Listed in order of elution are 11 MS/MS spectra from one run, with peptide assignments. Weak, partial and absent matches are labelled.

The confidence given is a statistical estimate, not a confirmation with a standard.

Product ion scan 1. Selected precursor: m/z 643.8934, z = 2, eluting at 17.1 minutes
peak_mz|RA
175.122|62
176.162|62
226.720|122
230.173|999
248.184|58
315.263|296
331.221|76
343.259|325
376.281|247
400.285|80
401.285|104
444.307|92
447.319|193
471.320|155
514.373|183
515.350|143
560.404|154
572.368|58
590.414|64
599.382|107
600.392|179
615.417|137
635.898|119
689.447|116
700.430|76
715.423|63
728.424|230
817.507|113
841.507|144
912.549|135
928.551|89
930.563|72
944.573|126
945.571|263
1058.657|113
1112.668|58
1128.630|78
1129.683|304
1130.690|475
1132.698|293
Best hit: [TMT6plex]-TAAVN[Deamidated]GVLVGR [90%]
PTMs: a TMT 6/10/11-plex tag on the N-terminus and deamidation on N5 | Precursor error: +12.9 ppm
Annotated peaks:
y1 175.122
y6 600.392
y7 715.423
b1 331.221
b4 572.368
b10 1112.668
whole tag 230.173

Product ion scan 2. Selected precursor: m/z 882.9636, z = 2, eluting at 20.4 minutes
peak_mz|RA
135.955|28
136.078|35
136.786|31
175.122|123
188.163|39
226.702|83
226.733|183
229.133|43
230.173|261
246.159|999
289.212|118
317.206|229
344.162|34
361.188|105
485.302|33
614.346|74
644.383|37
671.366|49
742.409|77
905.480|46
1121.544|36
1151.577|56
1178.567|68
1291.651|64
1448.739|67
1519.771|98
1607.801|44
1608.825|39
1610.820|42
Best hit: [TMT6plex]-SPAEGAYSEGLLN[Deamidated]AR [99%]
PTMs: a TMT 6/10/11-plex tag on the N-terminus and deamidation on N13 | Precursor error: +13.2 ppm
Annotated peaks:
y1 175.122
y2 246.159
y3 361.188
y6 644.383
y11 1151.577
y14 1448.739
b1 317.206
b3 485.302
b4 614.346
b5 671.366
b6 742.409
b7 905.480
b9 1121.544
b10 1178.567
b11 1291.651
b13 1519.771
y2-NH3 229.133
y3-NH3 344.162
a1 289.212
imm Y 136.078
whole tag 230.173

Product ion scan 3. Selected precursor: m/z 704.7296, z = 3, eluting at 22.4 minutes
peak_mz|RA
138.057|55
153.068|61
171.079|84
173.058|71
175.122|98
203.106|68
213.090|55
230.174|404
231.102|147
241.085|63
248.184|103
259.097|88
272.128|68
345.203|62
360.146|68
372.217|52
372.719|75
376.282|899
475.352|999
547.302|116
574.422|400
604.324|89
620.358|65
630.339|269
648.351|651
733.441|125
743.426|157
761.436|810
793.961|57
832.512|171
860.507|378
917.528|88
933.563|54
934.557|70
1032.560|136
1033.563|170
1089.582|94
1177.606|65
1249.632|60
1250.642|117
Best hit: [TMT6plex]-DTTTIVGDGSTEEVVK[TMT6plex] selected as M+3 [99%]
PTMs: a TMT 6/10/11-plex tag on the N-terminus and a TMT 6/10/11-plex tag on K16
Annotated peaks:
y1 376.282
y2 475.352
y3 574.422
y5 832.512
y6 933.563
b1 345.203
b3 547.302
b4 648.351
b5 761.436
b6 860.507
b7 917.528
b8 1032.560
b9 1089.582
b4-H2O 630.339
b5-H2O 743.426
a4 620.358
a5 733.441
internal GD 173.058
internal TT 203.106
internal TE-H2O 213.090
internal TE 231.102
internal EE-H2O 241.085
internal EE 259.097
internal VGD 272.128
internal TEE 360.146
whole tag 230.174
y6 isotope 934.557
b8 isotope 1033.563

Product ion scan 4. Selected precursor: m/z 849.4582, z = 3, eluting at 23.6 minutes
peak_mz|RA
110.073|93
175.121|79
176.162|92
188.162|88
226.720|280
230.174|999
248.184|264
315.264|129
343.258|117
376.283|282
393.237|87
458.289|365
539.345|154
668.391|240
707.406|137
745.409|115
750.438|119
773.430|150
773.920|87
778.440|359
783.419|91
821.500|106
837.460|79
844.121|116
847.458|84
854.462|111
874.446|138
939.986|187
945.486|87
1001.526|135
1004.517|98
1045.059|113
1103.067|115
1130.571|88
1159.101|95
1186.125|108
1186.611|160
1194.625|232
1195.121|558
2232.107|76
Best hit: [TMT6plex]-IDASEEANK[TMT6plex]EFAN[Deamidated]EYK[TMT6plex] [99%]
PTMs: a TMT 6/10/11-plex tag on the N-terminus, a TMT 6/10/11-plex tag on K9, deamidation on N13 and a TMT 6/10/11-plex tag on K16 | Precursor error: +14.6 ppm
Annotated peaks:
y1 376.283
y2 539.345
y3 668.391
y4 783.419
y5 854.462
y6 1001.526
y7 1130.571
y14^2 1045.059
b1 343.258
b2 458.289
b5 745.409
b6 874.446
b7 945.486
b10^2 773.430
b13^2 939.986
b14^2 1004.517
a1 315.264
whole tag 230.174
b10^2 isotope 773.920

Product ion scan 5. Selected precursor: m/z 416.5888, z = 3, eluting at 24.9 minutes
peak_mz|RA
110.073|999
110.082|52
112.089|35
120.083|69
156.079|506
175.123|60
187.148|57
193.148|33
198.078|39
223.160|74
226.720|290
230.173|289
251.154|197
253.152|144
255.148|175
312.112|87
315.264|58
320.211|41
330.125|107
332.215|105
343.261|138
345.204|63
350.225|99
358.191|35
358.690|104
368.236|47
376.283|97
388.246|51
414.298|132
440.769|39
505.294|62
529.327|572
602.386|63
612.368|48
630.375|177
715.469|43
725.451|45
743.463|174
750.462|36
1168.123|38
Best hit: [TMT6plex]-LADTLHLVH [99%]
PTMs: a TMT 6/10/11-plex tag on the N-terminus | Precursor error: +16.7 ppm | Specificity: one end was not made by the enzyme
Annotated peaks:
y1 156.079
y2 255.148
y3 368.236
y4 505.294
y4^2 253.152
b1 343.261
b2 414.298
b3 529.327
b4 630.375
b5 743.463
b6^2 440.769
y3-H2O 350.225
b4-H2O 612.368
b5-H2O 725.451
a1 315.264
a4 602.386
a5 715.469
internal LH-CO 223.160
internal LH 251.154
imm H 110.073
whole tag 230.173

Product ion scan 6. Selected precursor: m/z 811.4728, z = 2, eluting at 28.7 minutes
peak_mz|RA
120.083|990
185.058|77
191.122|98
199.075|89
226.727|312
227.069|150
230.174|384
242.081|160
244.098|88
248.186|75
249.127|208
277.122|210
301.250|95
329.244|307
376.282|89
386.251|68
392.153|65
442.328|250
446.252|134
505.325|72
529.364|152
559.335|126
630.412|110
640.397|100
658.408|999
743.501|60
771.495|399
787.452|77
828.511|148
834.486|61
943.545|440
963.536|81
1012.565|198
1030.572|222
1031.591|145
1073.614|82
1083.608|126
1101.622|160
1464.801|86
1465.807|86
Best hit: [TMT6plex]-SELVESLEEK[TMT6plex] selected as M+1 [99%]
PTMs: a TMT 6/10/11-plex tag on the N-terminus and a TMT 6/10/11-plex tag on K10
Annotated peaks:
y1 376.282
y2 505.325
y5 834.486
y6 963.536
b2 446.252
b3 559.335
b4 658.408
b5 787.452
b4-H2O 640.397
a4 630.412
whole tag 230.174

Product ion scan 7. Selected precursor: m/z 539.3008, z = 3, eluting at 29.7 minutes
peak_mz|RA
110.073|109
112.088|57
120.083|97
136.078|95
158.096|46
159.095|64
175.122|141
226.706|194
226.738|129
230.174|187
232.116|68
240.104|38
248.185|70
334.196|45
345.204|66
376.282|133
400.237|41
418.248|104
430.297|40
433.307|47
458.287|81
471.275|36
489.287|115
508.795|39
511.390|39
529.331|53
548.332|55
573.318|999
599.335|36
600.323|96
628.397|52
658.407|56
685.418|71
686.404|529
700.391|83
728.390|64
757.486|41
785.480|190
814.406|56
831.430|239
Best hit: unknown

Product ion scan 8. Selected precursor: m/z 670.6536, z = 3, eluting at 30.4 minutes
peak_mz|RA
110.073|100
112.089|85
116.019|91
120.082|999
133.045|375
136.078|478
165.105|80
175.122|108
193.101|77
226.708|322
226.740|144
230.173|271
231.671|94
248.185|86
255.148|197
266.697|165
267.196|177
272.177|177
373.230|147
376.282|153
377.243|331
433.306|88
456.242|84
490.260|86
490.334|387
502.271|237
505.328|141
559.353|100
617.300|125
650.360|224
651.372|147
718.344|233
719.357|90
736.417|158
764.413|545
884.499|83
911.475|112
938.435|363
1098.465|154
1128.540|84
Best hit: [TMT6plex]-FIC[Carbamidomethyl]NFC[Carbamidomethyl]GYTDETPR selected as M+1 [99%]
PTMs: a TMT 6/10/11-plex tag on the N-terminus, carbamidomethylation on C3 and carbamidomethylation on C6
Annotated peaks:
y1 175.122
y2 272.177
y3 373.230
y4 502.271
y5 617.300
y6 718.344
y8 938.435
y9 1098.465
b1 377.243
b2 490.334
b3 650.360
b4 764.413
b5 911.475
b7 1128.540
y2-NH3 255.148
a4 736.417
imm R-NH3 112.089
imm F 120.082
imm C(cam) 133.045
imm Y 136.078
whole tag 230.173
b3 isotope 651.372
y6 isotope 719.357

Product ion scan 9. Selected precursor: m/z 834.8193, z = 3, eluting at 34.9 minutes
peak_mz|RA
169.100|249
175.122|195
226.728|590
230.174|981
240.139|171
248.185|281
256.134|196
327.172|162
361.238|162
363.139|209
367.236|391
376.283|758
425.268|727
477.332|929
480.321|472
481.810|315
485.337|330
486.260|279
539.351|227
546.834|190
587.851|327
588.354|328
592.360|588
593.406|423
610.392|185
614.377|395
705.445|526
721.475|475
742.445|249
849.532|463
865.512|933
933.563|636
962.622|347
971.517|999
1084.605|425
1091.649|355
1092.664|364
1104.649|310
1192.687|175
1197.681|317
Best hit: [TMT6plex]-AALEQNDILISPAAPSAAYK[TMT6plex] selected as M+1 [99%]
PTMs: a TMT 6/10/11-plex tag on the N-terminus and a TMT 6/10/11-plex tag on K20 | Species: Arabidopsis thaliana
Annotated peaks:
y1 376.283
y2 539.351
y3 610.392
y6 865.512
y9 1104.649
b3 485.337
b4 614.377
b5 742.445
b7 971.517
b8 1084.605
b9 1197.681
internal PAA 240.139
internal SPA 256.134
internal SPAA 327.172
whole tag 230.174

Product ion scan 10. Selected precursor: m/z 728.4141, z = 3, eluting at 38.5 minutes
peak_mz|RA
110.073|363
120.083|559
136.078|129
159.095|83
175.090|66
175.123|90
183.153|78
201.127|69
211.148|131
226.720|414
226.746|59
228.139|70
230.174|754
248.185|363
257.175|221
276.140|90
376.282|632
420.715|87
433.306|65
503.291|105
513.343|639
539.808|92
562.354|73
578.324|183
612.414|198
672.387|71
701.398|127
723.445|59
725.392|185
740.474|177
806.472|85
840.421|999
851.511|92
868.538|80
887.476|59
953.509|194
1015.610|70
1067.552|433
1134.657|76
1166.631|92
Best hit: [TMT6plex]-FSGGFDINVFQQVHK[TMT6plex] selected as M+2 [99%]
PTMs: a TMT 6/10/11-plex tag on the N-terminus and a TMT 6/10/11-plex tag on K15
Annotated peaks:
y1 376.282
y2 513.343
y2^2 257.175
y3 612.414
y4 740.474
y5 868.538
y6 1015.610
b4 578.324
b5 725.392
b6 840.421
b7 953.509
b8 1067.552
b9 1166.631
y4-NH3 723.445
y5-NH3 851.511
b3-H2O 503.291
internal IN 228.139
internal FQ 276.140
imm H 110.073
imm F 120.083
whole tag 230.174

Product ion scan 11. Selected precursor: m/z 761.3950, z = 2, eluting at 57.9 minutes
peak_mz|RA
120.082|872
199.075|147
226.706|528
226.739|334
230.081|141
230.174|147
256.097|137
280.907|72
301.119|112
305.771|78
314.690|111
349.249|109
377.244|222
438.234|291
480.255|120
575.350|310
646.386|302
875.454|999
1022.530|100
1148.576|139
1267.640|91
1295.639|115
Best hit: [TMT6plex]-SGEGSVETEELR [80%]
Annotated peaks:
y7^2 438.234
y10 1148.576
b7 875.454
whole tag 230.174

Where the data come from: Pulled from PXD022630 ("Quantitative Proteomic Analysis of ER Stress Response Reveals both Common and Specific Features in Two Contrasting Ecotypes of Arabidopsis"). Sample source (organism): Arabidopsis thaliana. Sample conditions: material: whole seedlings. Digestion was done with trypsin. The spectra come from Q Exactive, and fragmentation was by HCD.